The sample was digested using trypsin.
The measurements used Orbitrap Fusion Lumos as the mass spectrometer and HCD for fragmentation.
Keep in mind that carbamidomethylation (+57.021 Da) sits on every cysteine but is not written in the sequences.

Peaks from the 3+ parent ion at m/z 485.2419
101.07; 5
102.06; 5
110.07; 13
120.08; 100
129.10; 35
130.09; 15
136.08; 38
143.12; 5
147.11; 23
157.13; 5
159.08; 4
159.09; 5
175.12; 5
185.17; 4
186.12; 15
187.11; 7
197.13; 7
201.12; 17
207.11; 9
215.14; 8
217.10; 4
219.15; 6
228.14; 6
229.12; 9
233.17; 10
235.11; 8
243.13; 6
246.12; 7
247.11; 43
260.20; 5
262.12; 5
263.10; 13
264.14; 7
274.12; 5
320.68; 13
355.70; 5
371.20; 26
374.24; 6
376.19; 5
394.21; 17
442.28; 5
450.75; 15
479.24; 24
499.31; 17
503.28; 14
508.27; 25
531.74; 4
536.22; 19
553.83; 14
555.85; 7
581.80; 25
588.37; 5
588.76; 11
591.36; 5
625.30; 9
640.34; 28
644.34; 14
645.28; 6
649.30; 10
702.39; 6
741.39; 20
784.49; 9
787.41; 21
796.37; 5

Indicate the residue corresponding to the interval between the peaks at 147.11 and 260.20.
The spacing of 113.09 matches leucine or isoleucine (L/I), whose residue mass is 113.08.

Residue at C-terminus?
K = lysine.

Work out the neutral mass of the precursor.
1452.704 Da; that is (m/z − 1.00728) times 3.

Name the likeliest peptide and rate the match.
QYFDIFHENLK (confident, 99%)

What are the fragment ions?
m/z 101.07: a1
m/z 102.06: immonium E
m/z 110.07: immonium H
m/z 120.08: immonium F
m/z 129.10: y1-H2O
m/z 130.09: y1-NH3
m/z 136.08: immonium Y
m/z 147.11: y1
m/z 201.12: internal DI-CO
m/z 228.14: internal NL
m/z 229.12: internal DI
m/z 235.11: internal FD-CO
m/z 260.20: y2
m/z 263.10: internal FD
m/z 264.14: a2
m/z 274.12: b2-H2O
m/z 320.68: y5²⁺
m/z 374.24: y3
m/z 376.19: internal FDI
m/z 394.21: y6²⁺
m/z 450.75: y7²⁺
m/z 479.24: p-H2O³⁺
m/z 503.28: y4
m/z 508.27: y8²⁺
m/z 531.74: b8-H2O²⁺
m/z 536.22: b4-H2O
m/z 581.80: y9²⁺
m/z 588.76: b9-H2O²⁺
m/z 640.34: y5
m/z 649.30: b5-H2O
m/z 787.41: y6
m/z 796.37: b6-H2O

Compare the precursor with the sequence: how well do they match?
We calculate m/z 485.2419, so the error is +0.1 ppm.

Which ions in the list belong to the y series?
y1, y2, y3, y4, y5, y6, y7, y8 and y9.